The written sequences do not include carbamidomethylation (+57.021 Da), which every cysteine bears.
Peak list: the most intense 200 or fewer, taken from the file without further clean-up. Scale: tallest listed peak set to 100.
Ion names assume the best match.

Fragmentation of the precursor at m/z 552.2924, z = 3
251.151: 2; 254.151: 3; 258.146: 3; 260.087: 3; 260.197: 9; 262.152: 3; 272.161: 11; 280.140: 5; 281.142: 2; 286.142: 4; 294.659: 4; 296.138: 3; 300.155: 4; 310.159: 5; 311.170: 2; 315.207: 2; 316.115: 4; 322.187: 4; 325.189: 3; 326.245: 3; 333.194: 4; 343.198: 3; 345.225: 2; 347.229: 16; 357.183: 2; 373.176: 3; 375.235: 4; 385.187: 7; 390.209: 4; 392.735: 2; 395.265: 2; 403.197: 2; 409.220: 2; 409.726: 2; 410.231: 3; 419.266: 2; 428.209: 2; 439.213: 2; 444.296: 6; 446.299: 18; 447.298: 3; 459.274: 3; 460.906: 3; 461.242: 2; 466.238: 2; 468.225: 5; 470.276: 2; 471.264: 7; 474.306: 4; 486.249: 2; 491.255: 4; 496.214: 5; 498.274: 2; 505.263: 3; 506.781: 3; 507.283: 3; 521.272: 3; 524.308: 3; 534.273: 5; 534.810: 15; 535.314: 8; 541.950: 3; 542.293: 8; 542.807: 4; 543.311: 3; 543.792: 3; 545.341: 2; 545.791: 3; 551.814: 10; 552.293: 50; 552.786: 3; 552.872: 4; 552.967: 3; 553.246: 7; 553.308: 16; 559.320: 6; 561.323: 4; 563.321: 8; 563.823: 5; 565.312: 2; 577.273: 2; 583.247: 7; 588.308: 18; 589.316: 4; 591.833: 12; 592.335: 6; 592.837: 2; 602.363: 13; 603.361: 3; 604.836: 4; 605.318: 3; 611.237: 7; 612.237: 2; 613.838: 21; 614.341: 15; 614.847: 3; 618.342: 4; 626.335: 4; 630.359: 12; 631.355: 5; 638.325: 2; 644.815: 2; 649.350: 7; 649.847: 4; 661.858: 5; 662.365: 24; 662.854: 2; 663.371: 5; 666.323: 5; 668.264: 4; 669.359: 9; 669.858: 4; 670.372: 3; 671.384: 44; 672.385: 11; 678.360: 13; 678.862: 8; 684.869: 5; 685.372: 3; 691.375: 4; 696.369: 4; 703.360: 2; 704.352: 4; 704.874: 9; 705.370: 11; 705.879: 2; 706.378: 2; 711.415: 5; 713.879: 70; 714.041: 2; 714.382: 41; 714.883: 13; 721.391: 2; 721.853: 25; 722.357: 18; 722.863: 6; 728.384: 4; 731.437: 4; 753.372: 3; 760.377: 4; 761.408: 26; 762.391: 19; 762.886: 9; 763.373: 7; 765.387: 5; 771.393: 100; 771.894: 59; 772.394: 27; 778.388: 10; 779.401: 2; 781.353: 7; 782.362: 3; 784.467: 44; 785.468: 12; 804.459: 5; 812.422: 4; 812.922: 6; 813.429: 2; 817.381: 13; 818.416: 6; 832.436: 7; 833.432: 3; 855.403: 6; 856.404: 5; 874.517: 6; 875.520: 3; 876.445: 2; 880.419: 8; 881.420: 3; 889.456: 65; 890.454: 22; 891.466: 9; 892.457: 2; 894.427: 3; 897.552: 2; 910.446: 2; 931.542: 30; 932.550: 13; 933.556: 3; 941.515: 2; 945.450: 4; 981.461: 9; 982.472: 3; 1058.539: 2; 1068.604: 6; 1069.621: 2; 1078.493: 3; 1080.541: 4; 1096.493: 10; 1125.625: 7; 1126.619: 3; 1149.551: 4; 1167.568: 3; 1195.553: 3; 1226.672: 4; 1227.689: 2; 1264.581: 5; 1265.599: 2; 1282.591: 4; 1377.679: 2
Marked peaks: y2 at 260.197; a3 at 272.161; b3 at 300.155; internal DAE at 316.115; y3 at 347.229; y4 at 446.299; y4 13C at 447.298; y10++ at 534.810; y10++ 13C at 535.314; parent+++ at 552.293; y5 at 561.323; y11++ at 563.321; y11++ 13C at 563.823; y12-H2O++ at 604.836; y12++ at 613.838; y12++ 13C at 614.341; y12++ 13C2 at 614.847; y6 at 662.365; y6 13C at 663.371; y13-H2O++ at 669.359; y13-H2O++ 13C at 669.858; y13++ at 678.360; y13++ 13C at 678.862; y14-H2O++ at 704.874; y14-NH3++ at 705.370; y14++ at 713.879; y14++ 13C at 714.382; y14++ 13C2 at 714.883; y15-H2O++ at 762.391; y15-H2O++ 13C at 762.886; y15++ at 771.393; y15++ 13C at 771.894; y15++ 13C2 at 772.394; b8 at 781.353; b8 13C at 782.362; y8 at 874.517; y8 13C at 875.520; b9 at 894.427; y9 at 931.542; y9 13C at 932.550; y9 13C2 at 933.556; y10 at 1068.604; y11 at 1125.625; y11 13C at 1126.619; y12 at 1226.672
Matches: {"IDAETGHGLVTDVSLK": 0.99}
Error: -1.2 ppm
Explained intensity: 44%
Bonds covered: 14 of 15
Order not shown by the fragments: L15-K16

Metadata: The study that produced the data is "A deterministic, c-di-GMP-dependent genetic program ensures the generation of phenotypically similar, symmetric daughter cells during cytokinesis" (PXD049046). Sample species: Myxococcus xanthus. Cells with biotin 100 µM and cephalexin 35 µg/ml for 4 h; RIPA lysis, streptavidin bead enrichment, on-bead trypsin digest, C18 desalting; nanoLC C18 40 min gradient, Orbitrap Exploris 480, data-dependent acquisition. Sample conditions: material: cells; treatment: biotin 100 µM and cephalexin 35 µg/ml; time: 4 h; medium: 1% CTT liquid medium; extract: streptavidin enrichment of biotinylated proteins, on-bead tryptic digest. The proteins were cleaved with trypsin. Measured on Orbitrap Exploris 480 (HCD).